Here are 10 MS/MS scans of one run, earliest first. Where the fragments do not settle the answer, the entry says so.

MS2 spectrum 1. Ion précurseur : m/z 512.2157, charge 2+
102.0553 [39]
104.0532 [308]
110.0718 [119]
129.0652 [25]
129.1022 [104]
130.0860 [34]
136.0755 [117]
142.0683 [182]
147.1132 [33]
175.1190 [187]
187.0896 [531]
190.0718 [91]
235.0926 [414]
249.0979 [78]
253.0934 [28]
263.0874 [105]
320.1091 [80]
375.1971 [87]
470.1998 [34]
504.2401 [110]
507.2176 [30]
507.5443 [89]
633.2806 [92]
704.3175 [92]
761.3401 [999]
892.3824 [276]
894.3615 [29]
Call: not identified

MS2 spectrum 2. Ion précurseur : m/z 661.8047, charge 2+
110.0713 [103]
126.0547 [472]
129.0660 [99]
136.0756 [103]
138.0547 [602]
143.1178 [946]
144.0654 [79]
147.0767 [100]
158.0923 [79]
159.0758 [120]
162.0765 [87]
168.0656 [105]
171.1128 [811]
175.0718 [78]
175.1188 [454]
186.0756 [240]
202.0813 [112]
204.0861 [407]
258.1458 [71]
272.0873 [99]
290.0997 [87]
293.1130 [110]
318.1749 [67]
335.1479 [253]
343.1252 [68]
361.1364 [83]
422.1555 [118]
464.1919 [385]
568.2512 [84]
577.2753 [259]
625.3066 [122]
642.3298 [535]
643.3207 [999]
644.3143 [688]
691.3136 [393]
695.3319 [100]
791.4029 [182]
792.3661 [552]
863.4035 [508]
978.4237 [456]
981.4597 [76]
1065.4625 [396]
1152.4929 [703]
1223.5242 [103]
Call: VASSDATNIEC[+57.0215]R
Estimated confidence: 99%
Lower-ranked matches: n/a
Monoisotopic mass: 1321.5932 Da
Error: +1.2 ppm
Intensity explained: 56%
Bonds covered: 11 of 11
Explained peaks: a2+ at 143.1178, b2+ at 171.1128, y10+ at 1152.4929, y6+ at 792.3661, y7+ at 863.4035, y8+ at 978.4237, y1+ at 175.1188, y9+ at 1065.4625, y5+ at 691.3136, y3+ at 464.1919, y4+ at 577.2753, y2+ at 335.1479, int(AS) at 159.0758, y11+ at 1223.5242, int(SS-CO) at 147.0767, int(SSD-H2O) at 272.0873, int(SSD) at 290.0997, int(ASSD) at 361.1364, y1-NH3+ at 158.0923, int(SS) at 175.0718, b3+ at 258.1458

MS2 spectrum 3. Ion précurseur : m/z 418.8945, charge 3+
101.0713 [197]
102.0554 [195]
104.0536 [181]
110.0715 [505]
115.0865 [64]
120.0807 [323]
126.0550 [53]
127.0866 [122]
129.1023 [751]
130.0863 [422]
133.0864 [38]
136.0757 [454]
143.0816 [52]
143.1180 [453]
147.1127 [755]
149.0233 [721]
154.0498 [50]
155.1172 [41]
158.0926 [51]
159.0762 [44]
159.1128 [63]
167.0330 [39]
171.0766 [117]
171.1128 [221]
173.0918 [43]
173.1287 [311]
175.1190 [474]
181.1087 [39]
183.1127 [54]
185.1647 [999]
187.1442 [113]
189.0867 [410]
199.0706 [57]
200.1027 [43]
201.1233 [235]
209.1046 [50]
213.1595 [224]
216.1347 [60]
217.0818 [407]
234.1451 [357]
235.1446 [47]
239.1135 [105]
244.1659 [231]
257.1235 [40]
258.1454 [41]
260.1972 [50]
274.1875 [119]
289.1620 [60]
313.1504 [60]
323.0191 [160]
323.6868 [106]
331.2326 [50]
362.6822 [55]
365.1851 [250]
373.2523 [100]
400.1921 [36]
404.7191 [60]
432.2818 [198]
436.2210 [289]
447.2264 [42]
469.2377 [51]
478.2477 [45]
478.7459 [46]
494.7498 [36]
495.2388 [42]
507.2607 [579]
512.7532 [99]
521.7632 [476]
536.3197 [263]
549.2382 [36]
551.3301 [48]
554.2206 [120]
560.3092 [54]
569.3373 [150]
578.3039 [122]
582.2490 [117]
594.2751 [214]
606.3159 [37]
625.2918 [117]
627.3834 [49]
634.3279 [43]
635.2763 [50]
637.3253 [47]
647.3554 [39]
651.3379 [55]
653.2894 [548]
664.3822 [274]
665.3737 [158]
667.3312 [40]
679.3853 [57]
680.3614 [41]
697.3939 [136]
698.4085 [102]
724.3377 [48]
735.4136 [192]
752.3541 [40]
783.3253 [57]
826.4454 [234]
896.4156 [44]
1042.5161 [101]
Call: no reliable match

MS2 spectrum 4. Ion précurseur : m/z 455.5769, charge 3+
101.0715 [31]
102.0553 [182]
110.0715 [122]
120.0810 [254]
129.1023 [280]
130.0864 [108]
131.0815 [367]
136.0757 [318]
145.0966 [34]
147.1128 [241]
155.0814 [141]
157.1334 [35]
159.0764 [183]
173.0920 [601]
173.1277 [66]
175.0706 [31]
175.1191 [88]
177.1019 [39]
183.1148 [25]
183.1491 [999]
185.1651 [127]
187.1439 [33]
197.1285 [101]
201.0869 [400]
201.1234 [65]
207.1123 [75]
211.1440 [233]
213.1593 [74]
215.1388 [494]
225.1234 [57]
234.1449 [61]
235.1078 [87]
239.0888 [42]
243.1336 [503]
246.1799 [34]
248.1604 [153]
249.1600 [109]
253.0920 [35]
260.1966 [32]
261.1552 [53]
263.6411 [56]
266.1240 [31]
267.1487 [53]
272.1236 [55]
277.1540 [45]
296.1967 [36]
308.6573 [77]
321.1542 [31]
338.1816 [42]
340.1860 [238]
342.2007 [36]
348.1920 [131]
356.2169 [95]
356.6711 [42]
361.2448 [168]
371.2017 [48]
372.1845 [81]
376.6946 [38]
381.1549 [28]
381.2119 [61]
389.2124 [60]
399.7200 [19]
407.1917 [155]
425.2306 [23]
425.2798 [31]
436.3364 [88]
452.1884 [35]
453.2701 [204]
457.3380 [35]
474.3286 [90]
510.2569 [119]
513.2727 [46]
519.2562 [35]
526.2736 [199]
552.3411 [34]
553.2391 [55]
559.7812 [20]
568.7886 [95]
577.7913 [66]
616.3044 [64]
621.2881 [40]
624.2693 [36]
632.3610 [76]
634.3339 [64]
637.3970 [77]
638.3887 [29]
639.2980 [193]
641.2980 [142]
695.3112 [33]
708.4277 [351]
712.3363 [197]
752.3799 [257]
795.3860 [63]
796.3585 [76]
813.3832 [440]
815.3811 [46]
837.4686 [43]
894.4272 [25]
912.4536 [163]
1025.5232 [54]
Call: PIELVTADHQNK
Estimated confidence: 99%
Lower-ranked matches: n/a
Monoisotopic mass: 1363.7096 Da
Error: -0.5 ppm
Intensity explained: 44%
Bonds covered: 11 of 11
Explained peaks: a2+ at 183.1491, y7+ at 813.3832, y2++ at 131.0815, y1-H2O+ at 129.1023, y1+ at 147.1128, b3+ at 340.1860, b2+ at 211.1440, b4+ at 453.2701, y4+ at 526.2736, y6+ at 712.3363, imm. E at 102.0553, y8+ at 912.4536, y7++ at 407.1917, y5+ at 641.2980, imm. H at 110.0715, y1-NH3+ at 130.0864, y10-H2O++ at 568.7886, int(IEL) at 356.2169, y3-NH3+ at 372.1845, y7-NH3+ at 796.3585, y10++ at 577.7913, y11++ at 634.3339, y3+ at 389.2124, y4++ at 263.6411, y9+ at 1025.5232, y2+ at 261.1552, y3-H2O+ at 371.2017, y9++ at 513.2727, y6++ at 356.6711, int(ELV) at 342.2007, y5-NH3+ at 624.2693, int(ADHQ) at 452.1884, b5+ at 552.3411, y6-NH3+ at 695.3112, y5++ at 321.1542, imm. Q at 101.0715

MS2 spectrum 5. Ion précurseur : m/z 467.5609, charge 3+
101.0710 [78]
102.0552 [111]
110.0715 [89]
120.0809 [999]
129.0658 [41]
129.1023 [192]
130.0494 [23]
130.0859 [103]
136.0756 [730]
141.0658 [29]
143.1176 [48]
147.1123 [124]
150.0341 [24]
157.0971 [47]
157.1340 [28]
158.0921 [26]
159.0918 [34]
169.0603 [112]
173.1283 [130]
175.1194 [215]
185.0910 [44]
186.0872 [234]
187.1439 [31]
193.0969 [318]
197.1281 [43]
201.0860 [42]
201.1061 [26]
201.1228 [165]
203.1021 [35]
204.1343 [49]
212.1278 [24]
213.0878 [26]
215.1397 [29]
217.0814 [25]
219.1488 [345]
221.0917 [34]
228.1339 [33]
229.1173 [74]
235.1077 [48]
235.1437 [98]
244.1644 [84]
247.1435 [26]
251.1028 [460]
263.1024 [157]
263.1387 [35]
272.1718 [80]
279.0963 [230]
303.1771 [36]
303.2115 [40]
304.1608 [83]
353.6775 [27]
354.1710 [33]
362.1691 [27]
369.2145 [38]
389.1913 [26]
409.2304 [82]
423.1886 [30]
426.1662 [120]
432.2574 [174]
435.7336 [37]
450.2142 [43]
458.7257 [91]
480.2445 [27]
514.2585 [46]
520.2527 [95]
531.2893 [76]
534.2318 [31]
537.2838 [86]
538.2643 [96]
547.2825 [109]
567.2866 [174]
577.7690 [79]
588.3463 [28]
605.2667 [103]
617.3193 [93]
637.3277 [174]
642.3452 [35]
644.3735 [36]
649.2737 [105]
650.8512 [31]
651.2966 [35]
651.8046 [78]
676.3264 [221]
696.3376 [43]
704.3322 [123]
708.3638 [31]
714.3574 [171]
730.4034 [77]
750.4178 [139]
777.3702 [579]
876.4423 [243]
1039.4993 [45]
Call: VFDYVSE[+14.0157]DERK
Estimated confidence: 50%
Lower-ranked matches: n/a
Explained peaks: imm. F at 120.0809, imm. Y at 136.0756, y6+ at 777.3702, a2+ at 219.1488, y7+ at 876.4423, y1-H2O+ at 129.1023, y3+ at 432.2574, y1+ at 147.1123, int(FDY) at 426.1662, imm. E at 102.0552, y4+ at 547.2825, y1-NH3+ at 130.0859, y8++ at 520.2527, y9++ at 577.7690, y8+ at 1039.4993, y2+ at 303.2115, y10++ at 651.2966, b3+ at 362.1691, b2+ at 247.1435, y6++ at 389.1913

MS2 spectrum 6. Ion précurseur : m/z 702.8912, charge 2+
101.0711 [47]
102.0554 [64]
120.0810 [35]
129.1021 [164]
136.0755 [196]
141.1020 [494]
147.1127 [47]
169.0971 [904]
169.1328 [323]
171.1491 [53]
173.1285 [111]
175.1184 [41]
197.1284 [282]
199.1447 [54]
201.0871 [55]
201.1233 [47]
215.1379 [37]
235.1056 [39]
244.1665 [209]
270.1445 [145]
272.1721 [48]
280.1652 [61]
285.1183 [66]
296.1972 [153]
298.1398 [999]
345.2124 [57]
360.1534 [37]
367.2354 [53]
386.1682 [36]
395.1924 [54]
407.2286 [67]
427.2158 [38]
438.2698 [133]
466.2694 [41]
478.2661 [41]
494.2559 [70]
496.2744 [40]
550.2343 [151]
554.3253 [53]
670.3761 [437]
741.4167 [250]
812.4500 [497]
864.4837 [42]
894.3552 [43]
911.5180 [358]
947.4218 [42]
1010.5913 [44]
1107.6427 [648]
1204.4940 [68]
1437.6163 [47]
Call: PAEPVVAAPVETPK
Estimated confidence: 99%
Lower-ranked matches: n/a
Monoisotopic mass: 1403.7660 Da
Error: +1.3 ppm
Intensity explained: 83%
Bonds covered: 10 of 13
Explained peaks: b3+ at 298.1398, b2+ at 169.0971, y11+ at 1107.6427, y8+ at 812.4500, a2+ at 141.1020, y6+ at 670.3761, y9+ at 911.5180, int(PV-CO) at 169.1328, int(PV) at 197.1284, y7+ at 741.4167, y2+ at 244.1665, y1-H2O+ at 129.1021, int(PVV) at 296.1972, a3+ at 270.1445, int(PVVAA) at 438.2698, b5+ at 494.2559, imm. E at 102.0554, y3+ at 345.2124, int(AE) at 201.0871, int(VV) at 199.1447, b4+ at 395.1924, int(PVVA) at 367.2354, y11++ at 554.3253, int(VV-CO) at 171.1491, y1+ at 147.1127, y10+ at 1010.5913, a5+ at 466.2694, int(PVET) at 427.2158

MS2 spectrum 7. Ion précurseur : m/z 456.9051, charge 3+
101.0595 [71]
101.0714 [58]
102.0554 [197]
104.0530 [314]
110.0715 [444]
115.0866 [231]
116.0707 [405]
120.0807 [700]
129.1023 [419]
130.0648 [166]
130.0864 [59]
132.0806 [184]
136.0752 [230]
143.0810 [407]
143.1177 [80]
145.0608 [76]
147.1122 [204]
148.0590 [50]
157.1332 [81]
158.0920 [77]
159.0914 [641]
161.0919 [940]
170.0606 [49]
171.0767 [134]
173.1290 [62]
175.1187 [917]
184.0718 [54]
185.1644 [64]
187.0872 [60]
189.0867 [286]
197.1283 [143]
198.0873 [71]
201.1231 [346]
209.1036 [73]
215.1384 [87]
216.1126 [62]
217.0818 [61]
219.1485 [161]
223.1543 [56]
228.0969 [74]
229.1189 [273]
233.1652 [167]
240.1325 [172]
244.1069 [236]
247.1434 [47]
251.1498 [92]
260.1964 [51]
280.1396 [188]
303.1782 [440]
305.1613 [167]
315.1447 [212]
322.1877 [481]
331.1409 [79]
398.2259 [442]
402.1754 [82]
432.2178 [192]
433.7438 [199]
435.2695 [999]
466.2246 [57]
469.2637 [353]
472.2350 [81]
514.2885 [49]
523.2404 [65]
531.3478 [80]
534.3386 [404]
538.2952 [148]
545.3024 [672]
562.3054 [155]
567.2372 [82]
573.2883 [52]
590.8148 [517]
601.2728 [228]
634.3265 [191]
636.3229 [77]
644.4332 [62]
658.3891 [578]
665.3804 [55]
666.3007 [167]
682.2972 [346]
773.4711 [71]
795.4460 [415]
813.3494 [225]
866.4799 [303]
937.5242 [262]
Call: no peptide assigned

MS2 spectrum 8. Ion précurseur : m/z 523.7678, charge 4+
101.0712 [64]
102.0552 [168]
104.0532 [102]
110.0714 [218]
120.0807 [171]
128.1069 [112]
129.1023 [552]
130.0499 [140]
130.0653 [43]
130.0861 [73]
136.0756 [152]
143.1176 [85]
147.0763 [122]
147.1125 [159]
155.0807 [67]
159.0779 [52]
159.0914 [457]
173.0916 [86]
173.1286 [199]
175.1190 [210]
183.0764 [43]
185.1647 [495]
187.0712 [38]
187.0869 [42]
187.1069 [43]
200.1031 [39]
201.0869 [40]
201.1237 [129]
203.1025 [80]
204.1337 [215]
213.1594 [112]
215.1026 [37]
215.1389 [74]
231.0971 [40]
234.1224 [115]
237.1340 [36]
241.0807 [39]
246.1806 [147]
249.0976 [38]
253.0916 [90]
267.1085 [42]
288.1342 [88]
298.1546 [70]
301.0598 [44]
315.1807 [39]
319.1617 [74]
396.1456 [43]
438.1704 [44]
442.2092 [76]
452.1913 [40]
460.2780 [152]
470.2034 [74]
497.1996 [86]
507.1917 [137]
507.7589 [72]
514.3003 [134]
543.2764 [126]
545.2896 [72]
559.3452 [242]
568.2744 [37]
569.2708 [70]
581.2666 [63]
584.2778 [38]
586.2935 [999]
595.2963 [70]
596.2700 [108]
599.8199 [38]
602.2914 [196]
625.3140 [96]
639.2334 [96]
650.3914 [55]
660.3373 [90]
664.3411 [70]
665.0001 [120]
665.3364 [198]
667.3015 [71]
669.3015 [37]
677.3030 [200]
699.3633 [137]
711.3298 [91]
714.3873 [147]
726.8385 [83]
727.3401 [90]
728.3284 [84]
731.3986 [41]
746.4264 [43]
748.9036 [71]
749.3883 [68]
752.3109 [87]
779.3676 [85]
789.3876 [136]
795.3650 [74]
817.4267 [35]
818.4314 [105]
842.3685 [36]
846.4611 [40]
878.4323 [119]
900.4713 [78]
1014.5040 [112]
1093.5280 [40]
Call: unknown

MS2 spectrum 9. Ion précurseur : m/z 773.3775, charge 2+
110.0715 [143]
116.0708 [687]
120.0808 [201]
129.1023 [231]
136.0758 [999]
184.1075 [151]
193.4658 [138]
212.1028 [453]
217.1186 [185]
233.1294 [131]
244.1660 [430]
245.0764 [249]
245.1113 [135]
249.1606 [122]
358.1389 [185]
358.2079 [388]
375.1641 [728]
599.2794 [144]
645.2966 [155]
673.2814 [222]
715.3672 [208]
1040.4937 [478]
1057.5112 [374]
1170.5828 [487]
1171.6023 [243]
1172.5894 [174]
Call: NPYLQDDLLDNPK selected as M+1
Estimated confidence: 75%
Lower-ranked matches: n/a
Explained peaks: imm. Y at 136.0758, b3+ at 375.1641, y10+ at 1170.5828, y9-NH3+ at 1040.4937, b2+ at 212.1028, y2+ at 244.1660, y3+ at 358.2079, y9+ at 1057.5112, y1-H2O+ at 129.1023, b3-NH3+ at 358.1389, a2+ at 184.1075, b5-NH3+ at 599.2794

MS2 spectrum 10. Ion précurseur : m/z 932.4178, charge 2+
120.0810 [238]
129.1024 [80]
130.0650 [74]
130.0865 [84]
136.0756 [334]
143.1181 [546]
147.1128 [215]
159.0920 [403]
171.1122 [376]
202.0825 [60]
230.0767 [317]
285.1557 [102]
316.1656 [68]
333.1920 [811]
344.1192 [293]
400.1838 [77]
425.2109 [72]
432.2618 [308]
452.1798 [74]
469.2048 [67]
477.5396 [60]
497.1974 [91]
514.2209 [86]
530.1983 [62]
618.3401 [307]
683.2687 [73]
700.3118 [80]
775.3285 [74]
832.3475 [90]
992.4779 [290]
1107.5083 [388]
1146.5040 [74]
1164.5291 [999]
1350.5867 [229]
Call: AVNDNWGN[+0.9840]GTSEWVWK
Estimated confidence: 98%
Lower-ranked matches: n/a
Monoisotopic mass: 1862.8224 Da
Error: -0.7 ppm
Intensity explained: 86%
Bonds covered: 11 of 15
Explained peaks: y10+ at 1164.5291, y2+ at 333.1920, a2+ at 143.1181, imm. W at 159.0920, y9+ at 1107.5083, b2+ at 171.1122, int(ND) at 230.0767, y3+ at 432.2618, y4+ at 618.3401, int(NDN) at 344.1192, y8+ at 992.4779, y11+ at 1350.5867, y1+ at 147.1128, b3+ at 285.1557, b5-NH3+ at 497.1974, b5+ at 514.2209, y1-NH3+ at 130.0865, y1-H2O+ at 129.1024, b6+ at 700.3118, b4+ at 400.1838, y10-H2O+ at 1146.5040, b6-NH3+ at 683.2687, y2-NH3+ at 316.1656, int(NDNW) at 530.1983, int(ND-CO) at 202.0825

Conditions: The digest was prepared with trypsin. The instrument was Q Exactive HF, and the fragmentation method was HCD.